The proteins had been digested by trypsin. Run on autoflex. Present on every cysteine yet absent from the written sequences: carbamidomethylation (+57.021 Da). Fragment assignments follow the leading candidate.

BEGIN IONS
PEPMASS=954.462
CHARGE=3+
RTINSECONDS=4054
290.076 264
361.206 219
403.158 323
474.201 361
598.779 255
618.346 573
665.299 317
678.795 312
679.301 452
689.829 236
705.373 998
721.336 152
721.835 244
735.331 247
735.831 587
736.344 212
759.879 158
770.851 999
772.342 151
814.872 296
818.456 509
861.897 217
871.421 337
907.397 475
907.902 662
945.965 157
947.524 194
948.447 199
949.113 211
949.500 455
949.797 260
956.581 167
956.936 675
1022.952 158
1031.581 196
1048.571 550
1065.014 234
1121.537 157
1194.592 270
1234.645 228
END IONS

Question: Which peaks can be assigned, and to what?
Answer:
- 361.206: y3 +DVK
- 618.346: y6 +SLG
- 705.373: y7 +S
- 818.456: y8 +I
- 949.500: y9 +M
- 1048.571: y10 +V
- 1234.645: y12 +GE
- 1194.592: y22++
- 290.076: b2 +CE
- 403.158: b3 +L
- 474.201: b4 +A
- 871.421: b7 +FLH
- 598.779: b10++ +TSH
- 678.795: b11++ +C
- 735.331: b12++ +L
- 770.851: b13++ +A
- 907.397: b16++ +SGE
- 956.936: b17++ +V
- 948.447: prec-H2O+++
- 679.301: b11++ 13C
- 907.902: b16++ 13C

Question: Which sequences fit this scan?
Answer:
  CELAFLHTSHCLASGEVMISSLGDVK - secure

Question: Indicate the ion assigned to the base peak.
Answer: Identity of m/z 770.851: b13++ - the first 13 residues (CELAFLHTSHCLA), charge 2+.